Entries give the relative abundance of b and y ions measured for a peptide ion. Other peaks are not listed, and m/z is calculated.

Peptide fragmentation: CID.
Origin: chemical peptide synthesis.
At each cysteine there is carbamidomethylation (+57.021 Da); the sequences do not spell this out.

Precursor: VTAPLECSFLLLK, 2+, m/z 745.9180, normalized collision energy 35
- 260.197/1 [y2]
- 272.160/1 [b3]
- 369.213/1 [b4]
- 373.281/2 [y3]
- 440.752/1 [y7++]
- 482.297/1 [b5]
- 486.365/1 [y4]
- 505.273/1 [y8++]
- 561.815/1 [y9++]
- 610.341/100 [y10++]
- 633.433/1 [y5]
- 645.860/59 [y11++]
- 696.384/2 [y12++]
- 720.465/2 [y6]
- 771.371/1 [b7]
- 858.403/1 [b8]
- 880.496/6 [y7]
- 1005.471/1 [b9]
- 1009.539/7 [y8]
- 1118.555/1 [b10]
- 1122.623/2 [y9]
- 1219.676/19 [y10]
- 1231.639/1 [b11]
- 1290.713/4 [y11]
- 1344.723/1 [b12]
- 1391.760/1 [y12]

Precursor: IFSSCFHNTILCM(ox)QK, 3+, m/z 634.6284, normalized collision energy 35
- 261.160/8 [b2]
- 275.171/1 [y2]
- 348.164/1 [y5++]
- 348.192/1 [b3]
- 404.706/1 [y6++]
- 422.207/1 [y3]
- 435.224/1 [b4]
- 440.195/1 [b7++]
- 455.230/1 [y7++]
- 497.216/1 [b8++]
- 512.252/1 [y8++]
- 547.740/4 [b9++]
- 580.781/2 [y9++]
- 582.237/4 [y4]
- 595.254/7 [b5]
- 604.282/5 [b10++]
- 654.315/3 [y10++]
- 660.824/1 [b11++]
- 695.321/9 [y5]
- 734.331/3 [y11++]
- 742.323/1 [b6]
- 777.847/5 [y12++]
- 808.406/2 [y6]
- 814.357/1 [b13++]
- 821.363/100 [y13++]
- 878.386/1 [b14++]
- 879.382/1 [b7]
- 894.897/15 [y14++]
- 909.453/1 [y7]
- 993.425/1 [b8]
- 1023.496/1 [y8]
- 1094.472/1 [b9]
- 1207.556/1 [b10]
- 1307.624/1 [y10]

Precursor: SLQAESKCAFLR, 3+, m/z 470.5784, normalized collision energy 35
- 175.119/1 [y1]
- 201.123/12 [b2]
- 218.139/1 [y3++]
- 253.658/1 [y4++]
- 288.203/2 [y2]
- 329.182/4 [b3]
- 333.673/2 [y5++]
- 372.698/3 [b7++]
- 400.219/2 [b4]
- 435.271/6 [y3]
- 441.237/8 [y7++]
- 452.713/3 [b8++]
- 488.232/3 [b9++]
- 506.309/10 [y4]
- 529.262/2 [b5]
- 541.277/26 [y9++]
- 561.766/1 [b10++]
- 605.306/100 [y10++]
- 616.294/1 [b6]
- 618.308/1 [b11++]
- 661.848/1 [y11++]
- 666.339/5 [y5]
- 744.389/1 [b7]
- 794.434/1 [y6]
- 881.466/1 [y7]
- 904.419/1 [b8]
- 975.456/1 [b9]
- 1010.509/1 [y8]
- 1122.525/1 [b10]

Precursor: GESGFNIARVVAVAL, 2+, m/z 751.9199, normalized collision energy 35
- 274.103/1 [b3]
- 302.207/1 [y3]
- 331.125/1 [b4]
- 373.245/3 [y4]
- 456.305/1 [y9++]
- 466.733/1 [b9++]
- 472.313/1 [y5]
- 478.193/1 [b5]
- 513.327/1 [y10++]
- 516.267/1 [b10++]
- 565.801/4 [b11++]
- 571.381/1 [y6]
- 586.861/1 [y11++]
- 601.320/64 [b12++]
- 615.372/3 [y12++]
- 650.854/100 [b13++]
- 658.888/1 [y13++]
- 686.373/44 [b14++]
- 705.320/1 [b7]
- 723.409/1 [y14++]
- 727.482/1 [y7]
- 776.357/1 [b8]
- 798.520/1 [y8]
- 911.604/1 [y9]
- 932.458/2 [b9]
- 1025.647/1 [y10]
- 1031.527/3 [b10]
- 1130.595/12 [b11]
- 1172.715/1 [y11]
- 1201.632/8 [b12]
- 1229.736/1 [y12]
- 1300.701/3 [b13]
- 1371.738/1 [b14]

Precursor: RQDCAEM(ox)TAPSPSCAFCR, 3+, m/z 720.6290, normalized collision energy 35
- 241.613/1 [y3++]
- 277.131/1 [y4++]
- 280.616/1 [b4++]
- 285.167/1 [b2]
- 316.134/1 [b5++]
- 335.150/2 [y2]
- 357.147/2 [y5++]
- 380.656/3 [b6++]
- 400.194/2 [b3]
- 449.189/15 [y7++]
- 454.173/3 [b7++]
- 482.218/4 [y3]
- 492.705/3 [y8++]
- 504.697/10 [b8++]
- 540.216/92 [b9++]
- 541.231/100 [y9++]
- 553.255/3 [y4]
- 560.225/5 [b4]
- 576.750/5 [y10++]
- 631.262/8 [b5]
- 632.258/14 [b11++]
- 680.785/7 [b12++]
- 713.286/8 [y5]
- 760.304/4 [b6]
- 765.313/1 [y13++]
- 800.318/3 [y6]
- 804.316/3 [b14++]
- 839.835/5 [b15++]
- 880.847/5 [y15++]
- 897.371/15 [y7]
- 907.340/5 [b7]
- 913.369/4 [b16++]
- 938.360/2 [y16++]
- 984.403/7 [y8]
- 993.384/6 [b17++]
- 1008.387/5 [b8]
- 1079.424/40 [b9]
- 1081.455/96 [y9]
- 1152.492/4 [y10]
- 1176.477/1 [b10]
- 1253.540/1 [y11]
- 1263.509/2 [b11]
- 1360.562/1 [b12]
- 1447.594/1 [b13]

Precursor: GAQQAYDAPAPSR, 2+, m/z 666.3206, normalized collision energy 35
- 257.124/6 [b3]
- 262.151/1 [y2]
- 357.182/1 [y7++]
- 359.204/39 [y3]
- 385.183/4 [b4]
- 430.241/5 [y4]
- 456.220/25 [b5]
- 474.233/3 [y9++]
- 527.294/100 [y5]
- 538.262/1 [y10++]
- 598.331/39 [y6]
- 602.291/22 [y11++]
- 619.283/20 [b6]
- 637.810/1 [y12++]
- 713.358/40 [y7]
- 734.310/19 [b7]
- 805.348/57 [b8]
- 876.421/70 [y8]
- 902.400/4 [b9]
- 947.458/27 [y9]
- 973.437/35 [b10]
- 1070.490/1 [b11]
- 1075.517/15 [y10]
- 1157.522/3 [b12]
- 1203.575/1 [y11]

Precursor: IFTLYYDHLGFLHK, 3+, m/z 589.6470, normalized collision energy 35
- 199.132/1 [y3++]
- 261.160/9 [b2]
- 301.176/1 [y5++]
- 357.719/1 [y6++]
- 362.207/3 [b3]
- 397.256/1 [y3]
- 426.248/2 [y7++]
- 475.292/1 [b4]
- 483.761/1 [y8++]
- 527.256/1 [b8++]
- 544.324/3 [y4]
- 565.293/4 [y9++]
- 583.798/50 [b9++]
- 601.346/1 [y5]
- 612.308/1 [b10++]
- 638.355/3 [b5]
- 646.825/18 [y10++]
- 703.367/13 [y11++]
- 714.430/1 [y6]
- 753.891/100 [y12++]
- 801.418/1 [b6]
- 810.914/2 [b13++]
- 827.425/11 [y13++]
- 851.489/1 [y7]
- 916.445/1 [b7]
- 966.516/1 [y8]
- 1223.609/1 [b10]

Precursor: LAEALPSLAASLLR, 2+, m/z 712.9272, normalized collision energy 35
- 288.203/1 [y2]
- 314.171/2 [b3]
- 372.242/1 [y7++]
- 385.208/8 [b4]
- 401.287/1 [y3]
- 464.285/1 [y9++]
- 488.319/4 [y4]
- 498.292/30 [b5]
- 520.827/1 [y10++]
- 556.345/1 [y11++]
- 559.356/3 [y5]
- 595.345/1 [b6]
- 620.867/3 [y12++]
- 630.393/5 [y6]
- 656.385/2 [y13++]
- 682.377/1 [b7]
- 743.477/1 [y7]
- 795.461/3 [b8]
- 830.509/2 [y8]
- 866.498/3 [b9]
- 927.562/100 [y9]
- 937.535/3 [b10]
- 1024.567/1 [b11]
- 1040.646/6 [y10]
- 1111.683/3 [y11]
- 1137.651/1 [b12]
- 1240.726/1 [y12]
- 1250.735/1 [b13]
- 1311.763/1 [y13]

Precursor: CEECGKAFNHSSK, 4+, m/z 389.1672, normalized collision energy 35
- 117.576/1 [y2++]
- 147.113/3 [y1]
- 161.092/1 [y3++]
- 229.622/9 [y4++]
- 234.145/4 [y2]
- 240.454/1 [y6+++]
- 264.133/2 [y7+++]
- 286.643/2 [y5++]
- 290.081/9 [b2]
- 306.831/1 [y8+++]
- 321.177/24 [y3]
- 325.838/11 [y9+++]
- 360.177/6 [y6++]
- 379.182/43 [y10+++]
- 395.696/8 [y7++]
- 411.831/12 [b10+++]
- 418.157/4 [b7++]
- 419.123/7 [b3]
- 422.196/30 [y11+++]
- 440.841/18 [b11+++]
- 458.236/14 [y4]
- 459.743/100 [y8++]
- 465.210/5 [y12+++]
- 469.852/36 [b12+++]
- 488.254/12 [y9++]
- 491.691/4 [b8++]
- 548.713/3 [b9++]
- 568.269/8 [y10++]
- 572.279/3 [y5]
- 579.154/1 [b4]
- 617.242/1 [b10++]
- 632.791/2 [y11++]
- 636.175/1 [b5]
- 697.312/1 [y12++]
- 704.274/1 [b12++]
- 719.347/1 [y6]
- 764.270/1 [b6]
- 790.384/1 [y7]
- 835.307/1 [b7]
- 975.501/1 [y9]
- 982.376/1 [b8]

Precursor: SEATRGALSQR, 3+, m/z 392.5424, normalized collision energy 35
- 152.092/1 [y2++]
- 175.119/3 [y1]
- 195.608/1 [y3++]
- 217.082/14 [b2]
- 252.150/1 [y4++]
- 273.138/1 [b5++]
- 288.119/1 [b3]
- 303.178/1 [y2]
- 316.180/1 [y6++]
- 337.167/2 [b7++]
- 390.210/1 [y3]
- 444.754/8 [y8++]
- 480.273/100 [y9++]
- 501.254/1 [b10++]
- 503.294/3 [y4]
- 544.794/3 [y10++]
- 545.268/3 [b5]
- 574.331/1 [y5]
- 602.289/1 [b6]
- 631.352/1 [y6]
- 673.326/1 [b7]
- 786.410/1 [b8]
- 787.453/1 [y7]